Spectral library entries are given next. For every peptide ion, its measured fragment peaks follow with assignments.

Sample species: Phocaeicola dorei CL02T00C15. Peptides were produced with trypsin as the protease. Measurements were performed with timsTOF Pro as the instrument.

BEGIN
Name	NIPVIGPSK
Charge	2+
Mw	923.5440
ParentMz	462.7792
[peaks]
m_z = 228.139 y = 2
m_z = 234.122 y = 3
m_z = 254.151 y = 2
m_z = 269.158 y = 5
m_z = 270.187 y = 2
m_z = 293.161 y = 3
m_z = 310.138 y = 3
m_z = 326.183 y = 2
m_z = 331.199 y = 6 ann = y3
m_z = 349.214 y = 14 ann = y7^2
m_z = 356.194 y = 5
m_z = 369.211 y = 2
m_z = 372.842 y = 2
m_z = 377.704 y = 5
m_z = 388.198 y = 3
m_z = 388.219 y = 16 ann = y4
m_z = 389.188 y = 4
m_z = 389.245 y = 2
m_z = 396.219 y = 3
m_z = 399.169 y = 3
m_z = 406.189 y = 2
m_z = 414.233 y = 3
m_z = 420.230 y = 2
m_z = 421.255 y = 2
m_z = 423.167 y = 3
m_z = 431.701 y = 3
m_z = 439.241 y = 2
m_z = 441.208 y = 3
m_z = 454.191 y = 2
m_z = 464.487 y = 2
m_z = 465.243 y = 5
m_z = 473.254 y = 3
m_z = 476.775 y = 2
m_z = 477.725 y = 4
m_z = 483.295 y = 2 ann = y5-H2O
m_z = 488.247 y = 4
m_z = 488.289 y = 2
m_z = 490.252 y = 2
m_z = 494.273 y = 8
m_z = 495.268 y = 5
m_z = 501.303 y = 30 ann = y5
m_z = 502.315 y = 4
m_z = 503.300 y = 2
m_z = 504.296 y = 3
m_z = 516.240 y = 2
m_z = 532.809 y = 2
m_z = 538.266 y = 2
m_z = 542.275 y = 4
m_z = 551.278 y = 2
m_z = 551.315 y = 4 ann = int. PVIGPS
m_z = 556.309 y = 3
m_z = 566.298 y = 3
m_z = 568.293 y = 3
m_z = 569.312 y = 4
m_z = 569.329 y = 4
m_z = 574.271 y = 3
m_z = 579.277 y = 2
m_z = 582.331 y = 3
m_z = 584.344 y = 2
m_z = 585.305 y = 13
m_z = 586.326 y = 8
m_z = 590.331 y = 2
m_z = 600.326 y = 6
m_z = 600.372 y = 9 ann = y6
m_z = 601.309 y = 2
m_z = 602.352 y = 9
m_z = 614.359 y = 3
m_z = 616.264 y = 3
m_z = 618.339 y = 3
m_z = 623.360 y = 2
m_z = 628.313 y = 10
m_z = 641.371 y = 3
m_z = 654.321 y = 2
m_z = 670.346 y = 3
m_z = 670.415 y = 3
m_z = 679.407 y = 4
m_z = 681.326 y = 2
m_z = 683.416 y = 2
m_z = 694.381 y = 2
m_z = 697.423 y = 100 ann = y7
m_z = 699.392 y = 8
m_z = 699.407 y = 9
m_z = 699.414 y = 9
m_z = 700.428 y = 3
m_z = 711.324 y = 2
m_z = 711.375 y = 2
m_z = 713.395 y = 3
m_z = 715.379 y = 3
m_z = 715.441 y = 2
m_z = 727.353 y = 3
m_z = 727.371 y = 4
m_z = 739.410 y = 4
m_z = 754.393 y = 4
m_z = 754.431 y = 2
m_z = 765.354 y = 3
m_z = 812.439 y = 2
m_z = 812.454 y = 3
m_z = 820.498 y = 3
m_z = 827.453 y = 2
m_z = 902.469 y = 2
END
Confidence: 99%